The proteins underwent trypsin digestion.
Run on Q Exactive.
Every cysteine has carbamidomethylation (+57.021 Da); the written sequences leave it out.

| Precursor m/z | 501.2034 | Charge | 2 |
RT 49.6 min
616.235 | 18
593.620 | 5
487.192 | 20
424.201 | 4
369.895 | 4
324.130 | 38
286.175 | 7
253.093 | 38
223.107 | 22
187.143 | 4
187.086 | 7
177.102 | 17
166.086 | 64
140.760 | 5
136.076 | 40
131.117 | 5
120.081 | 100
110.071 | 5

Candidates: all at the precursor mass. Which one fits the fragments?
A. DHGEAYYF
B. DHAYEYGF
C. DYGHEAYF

Candidate B, DHAYEYGF. Match counts for b and y ions: 2 for A, 6 for B and 1 for C.

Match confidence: 99%
Fragment assignments:
166.086,y1
223.107,y2
253.093,b2
324.130,b3
487.192,b4
616.235,b5
110.071,imm(H)
120.081,imm(F)
136.076,imm(Y)